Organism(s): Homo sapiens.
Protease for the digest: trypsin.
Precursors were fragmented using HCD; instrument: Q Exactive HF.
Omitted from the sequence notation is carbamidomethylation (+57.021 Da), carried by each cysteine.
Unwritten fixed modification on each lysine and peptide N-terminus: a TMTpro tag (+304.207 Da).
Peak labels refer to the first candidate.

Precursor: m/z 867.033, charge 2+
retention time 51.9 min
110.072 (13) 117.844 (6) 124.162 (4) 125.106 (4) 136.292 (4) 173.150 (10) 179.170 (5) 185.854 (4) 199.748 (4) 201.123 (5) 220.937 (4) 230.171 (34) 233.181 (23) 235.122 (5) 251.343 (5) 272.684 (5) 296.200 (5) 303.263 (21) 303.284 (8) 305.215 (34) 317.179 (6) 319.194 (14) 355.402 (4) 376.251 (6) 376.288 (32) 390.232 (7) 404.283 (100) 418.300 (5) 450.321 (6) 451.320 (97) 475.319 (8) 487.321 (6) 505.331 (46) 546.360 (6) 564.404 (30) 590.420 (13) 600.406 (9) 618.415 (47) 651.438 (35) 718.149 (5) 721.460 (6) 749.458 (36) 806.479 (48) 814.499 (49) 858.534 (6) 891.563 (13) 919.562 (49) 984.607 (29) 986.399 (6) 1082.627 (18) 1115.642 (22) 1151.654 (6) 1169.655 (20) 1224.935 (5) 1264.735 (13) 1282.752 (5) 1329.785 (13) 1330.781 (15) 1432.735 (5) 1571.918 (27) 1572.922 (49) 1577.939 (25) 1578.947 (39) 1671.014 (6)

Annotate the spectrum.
{"y1 +K": 451.32, "y2 +I": 564.40, "y3 +S": 651.44, "y4 +Y": 814.50, "y6 +GI": 984.61, "y7 +M": 1115.64, "y9 +TI": 1329.79, "b1 +V": 404.28, "b2 +T": 505.33, "b3 +I": 618.42, "b4 +M": 749.46, "b5 +G": 806.48, "b6 +I": 919.56, "b7 +Y": 1082.63, "b8 +S": 1169.66, "b9 +I": 1282.75, "b2-H2O": 487.32, "b3-H2O": 600.41, "b8-H2O": 1151.65, "b9-H2O": 1264.74, "a1": 376.29, "a3": 590.42, "a4": 721.46, "a6": 891.56, "int SI": 201.12, "cleaved tag": 305.22, "y9+i": 1330.78}

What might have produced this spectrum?
VTIMGIYSIK
Certainty: firm, 99%

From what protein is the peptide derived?
DNA replication licensing factor MCM5 (MCM5, P33992), residues 263 to 272.

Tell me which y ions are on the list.
y1, y2, y3, y4, y6, y7 and y9.

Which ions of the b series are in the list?
b1, b2, b3, b4, b5, b6, b7, b8 and b9.